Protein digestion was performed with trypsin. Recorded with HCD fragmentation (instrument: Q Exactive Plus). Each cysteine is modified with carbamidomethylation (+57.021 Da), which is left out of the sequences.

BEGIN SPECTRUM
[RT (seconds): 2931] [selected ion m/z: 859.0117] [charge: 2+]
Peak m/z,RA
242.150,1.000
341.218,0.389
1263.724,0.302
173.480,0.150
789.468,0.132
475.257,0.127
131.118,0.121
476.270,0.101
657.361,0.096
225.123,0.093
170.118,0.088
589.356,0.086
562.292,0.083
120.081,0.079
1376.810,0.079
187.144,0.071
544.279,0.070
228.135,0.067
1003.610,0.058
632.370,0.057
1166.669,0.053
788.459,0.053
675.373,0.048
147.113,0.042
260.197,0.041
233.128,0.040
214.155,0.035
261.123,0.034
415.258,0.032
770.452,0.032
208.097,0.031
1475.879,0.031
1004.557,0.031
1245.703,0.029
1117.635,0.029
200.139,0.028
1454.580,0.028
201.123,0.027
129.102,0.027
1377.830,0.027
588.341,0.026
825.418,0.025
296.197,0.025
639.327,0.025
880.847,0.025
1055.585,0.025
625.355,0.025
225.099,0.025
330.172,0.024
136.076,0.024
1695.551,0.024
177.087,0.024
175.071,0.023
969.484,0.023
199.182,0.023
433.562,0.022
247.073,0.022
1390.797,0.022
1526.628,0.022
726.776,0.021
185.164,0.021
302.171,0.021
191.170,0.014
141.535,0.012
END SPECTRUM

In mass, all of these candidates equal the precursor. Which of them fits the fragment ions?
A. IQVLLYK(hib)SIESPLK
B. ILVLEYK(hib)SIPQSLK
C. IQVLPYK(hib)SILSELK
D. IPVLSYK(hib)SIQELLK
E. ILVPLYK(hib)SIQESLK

C

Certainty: fairly confident
Peak assignments:
ion	m/z
b2+	242.150
b3+	341.218
y10+	1263.724
y7+	789.468
int. PYK(hib)	475.257
y4+	476.270
b2-NH3+	225.123
y5+	589.356
int. PYK(hib)S	562.292
y11+	1376.810
int. QV	228.135
y8+	1003.610
y10++	632.370
y9+	1166.669
int. PYK(hib)SIL	788.459
int. PYK(hib)SI	675.373
y1+	147.113
y2+	260.197
int. PY-CO	233.128
a2+	214.155
int. PY	261.123
int. K(hib)SI	415.258
y12+	1475.879
y10-H2O+	1245.703
int. QV-CO	200.139
int. SI	201.123
y1-H2O+	129.102
int. LPYK(hib)	588.341
imm. Y	136.076
int. K(hib)S	302.171